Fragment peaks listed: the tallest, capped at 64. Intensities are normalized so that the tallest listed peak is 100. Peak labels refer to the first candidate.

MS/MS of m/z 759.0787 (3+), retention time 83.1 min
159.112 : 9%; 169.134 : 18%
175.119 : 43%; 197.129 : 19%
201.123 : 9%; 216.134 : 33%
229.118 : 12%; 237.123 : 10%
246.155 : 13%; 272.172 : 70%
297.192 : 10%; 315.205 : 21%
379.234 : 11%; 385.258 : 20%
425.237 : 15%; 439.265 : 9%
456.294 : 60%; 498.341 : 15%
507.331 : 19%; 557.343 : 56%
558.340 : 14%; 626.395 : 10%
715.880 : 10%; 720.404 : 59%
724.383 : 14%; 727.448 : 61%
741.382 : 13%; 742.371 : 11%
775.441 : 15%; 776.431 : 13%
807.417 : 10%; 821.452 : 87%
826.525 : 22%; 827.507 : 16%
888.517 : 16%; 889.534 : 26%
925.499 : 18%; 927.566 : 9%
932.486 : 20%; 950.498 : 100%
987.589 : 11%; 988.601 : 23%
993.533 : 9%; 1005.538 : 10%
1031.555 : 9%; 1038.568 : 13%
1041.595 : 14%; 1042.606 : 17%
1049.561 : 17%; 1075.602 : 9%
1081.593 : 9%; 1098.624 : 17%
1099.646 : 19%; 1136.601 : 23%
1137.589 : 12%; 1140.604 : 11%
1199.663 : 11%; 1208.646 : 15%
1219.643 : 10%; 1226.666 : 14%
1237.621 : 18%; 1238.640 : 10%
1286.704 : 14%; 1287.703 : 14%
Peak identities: 950.50 -> y8+, 821.45 -> y7+, 456.29 -> y4+, 720.40 -> y6+, 557.34 -> y5+, 175.12 -> y1+, 216.13 -> b2+, 1136.60 -> y10+, 315.21 -> b3+, 932.49 -> y17++, 197.13 -> internal VP, 169.13 -> internal VP-CO, 925.50 -> b9+, 1049.56 -> y9+, 425.24 -> internal PVLD, 1208.65 -> b12-H2O+, 1226.67 -> b12+, 1038.57 -> b10+, 229.12 -> internal LD, 297.19 -> b3-H2O+, 1219.64 -> y11-H2O+, 439.27 -> y4-NH3+, 201.12 -> internal LD-CO, 1031.56 -> y9-H2O+
Likeliest peptide: SKVPVLDEGLTSVETYTPAIR
Reliability: 0.99
Chemical formula: C101H167N25O34
Precursor error: +1.6 ppm
Backbone bonds with an ion: 13 of 20
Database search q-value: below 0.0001
Taxon: Homo sapiens

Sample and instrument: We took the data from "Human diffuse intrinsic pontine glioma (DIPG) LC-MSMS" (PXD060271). Derived from Homo sapiens. Enzymatic digestion was performed using trypsin. Spectra were recorded on Q Exactive HF using HCD fragmentation.